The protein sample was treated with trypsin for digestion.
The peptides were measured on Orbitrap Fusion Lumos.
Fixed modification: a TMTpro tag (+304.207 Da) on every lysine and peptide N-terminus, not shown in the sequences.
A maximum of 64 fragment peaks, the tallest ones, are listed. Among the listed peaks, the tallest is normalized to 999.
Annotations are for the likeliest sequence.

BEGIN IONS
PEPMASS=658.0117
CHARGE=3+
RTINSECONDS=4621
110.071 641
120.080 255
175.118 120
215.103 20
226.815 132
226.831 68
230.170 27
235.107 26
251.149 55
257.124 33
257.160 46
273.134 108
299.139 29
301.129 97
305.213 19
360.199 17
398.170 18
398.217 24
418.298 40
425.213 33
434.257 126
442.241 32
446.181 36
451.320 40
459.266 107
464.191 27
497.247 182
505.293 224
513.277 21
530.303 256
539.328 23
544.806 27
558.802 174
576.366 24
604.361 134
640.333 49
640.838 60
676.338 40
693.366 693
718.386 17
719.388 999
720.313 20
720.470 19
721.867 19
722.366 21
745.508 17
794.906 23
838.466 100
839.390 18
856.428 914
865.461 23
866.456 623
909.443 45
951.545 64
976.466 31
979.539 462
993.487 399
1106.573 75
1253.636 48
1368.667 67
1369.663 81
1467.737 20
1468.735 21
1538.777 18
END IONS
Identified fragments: 175.118 y1; 459.266 y4; 530.303 y5; 693.366 y6; 856.428 y7; 993.487 y8; 497.247 y8^2+; 1106.573 y9; 1253.636 y10; 1368.667 y11; 1467.737 y12; 1538.777 y13; 434.257 b1; 505.293 b2; 604.361 b3; 719.388 b4; 866.456 b5; 979.539 b6; 558.802 b7^2+; 640.333 b8^2+; 721.867 b9^2+; 257.160 y2-NH3; 442.241 y4-NH3; 513.277 y5-NH3; 676.338 y6-NH3; 976.466 y8-NH3; 576.366 a3; 838.466 a5; 951.545 a6; 215.103 int VD; 235.107 int YA; 251.149 int LH; 257.124 int AGQ; 273.134 int HY-CO; 301.129 int HY; 398.170 int YYA; 398.217 int FLH; 464.191 int HYY; 110.071 immonium H; 120.080 immonium F; 305.213 tag ion; 640.838 b8^2+ 13C; 722.366 b9^2+ 13C; 1369.663 y11 13C; 1468.735 y12 13C
Leading candidate: EAVDFLHYYAGQVR 0.99
Modifications: only the fixed ones | Formula: C85[13C]7H135N21[15N]2O25 | Matched intensity: 92% | Bonds covered: 11 of 13 | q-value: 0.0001 | Neutral mass: 1971.013 Da | Stretches of unproven order: G11-V13